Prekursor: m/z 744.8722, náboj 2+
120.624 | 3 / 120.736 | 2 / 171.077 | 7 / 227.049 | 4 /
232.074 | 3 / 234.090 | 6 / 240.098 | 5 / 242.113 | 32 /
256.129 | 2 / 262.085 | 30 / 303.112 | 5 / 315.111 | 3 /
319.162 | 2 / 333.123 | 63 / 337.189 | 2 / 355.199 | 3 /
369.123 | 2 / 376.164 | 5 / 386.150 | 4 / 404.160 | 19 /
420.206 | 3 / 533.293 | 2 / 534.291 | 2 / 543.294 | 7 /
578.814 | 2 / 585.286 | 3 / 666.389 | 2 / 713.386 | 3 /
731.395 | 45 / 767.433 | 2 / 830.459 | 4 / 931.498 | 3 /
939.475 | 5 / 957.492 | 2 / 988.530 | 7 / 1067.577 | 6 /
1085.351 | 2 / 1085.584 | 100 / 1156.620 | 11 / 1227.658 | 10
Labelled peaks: 319.162 = y3+ +GDK, 420.206 = y4+ +T, 533.293 = y5+ +L, 731.395 = y7+ +PT, 830.459 = y8+ +V, 988.530 = y10+ +GT, 1085.584 = y11+ +P, 543.294 = y11++, 1156.620 = y12+ +A, 578.814 = y12++, 1227.658 = y13+ +A, 262.085 = b2+ +TC(+57.02), 333.123 = b3+ +A, 404.160 = b4+ +A, 713.386 = y7-H2O+, 1067.577 = y11-H2O+, 534.291 = y11-H2O++, 315.111 = b3-H2O+, 386.150 = b4-H2O+, 234.090 = a2+, 376.164 = a4+, 232.074 = int(C(+57.02)A), 256.129 = int(PGT), 303.112 = int(C(+57.02)AA), 355.199 = int(PGTV), 585.286 = int(PTLTGD)
Proposed sequence: TC(+57.02)AAPGTVPTLTGDK, probability 99%
Molecular formula: C62H105N17O23S
Precursor mass error: +0.6 ppm
Backbone bonds with an ion: 9 of 14
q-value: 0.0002
Protein match: DNA, SC003 (AO090003000833, Q2UKF1)
Residues: 61-75
Observed mass: 1487.730 Da
Order taken from the database: T1-C2, G6-T7, P9-T10, G13-K15

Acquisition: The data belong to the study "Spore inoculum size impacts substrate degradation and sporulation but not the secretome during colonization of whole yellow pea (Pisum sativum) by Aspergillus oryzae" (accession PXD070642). Species in the dataset: Lathyrus oleraceus and Aspergillus oryzae RIB40. Digestion: trypsin. Recorded on Orbitrap Exploris 480.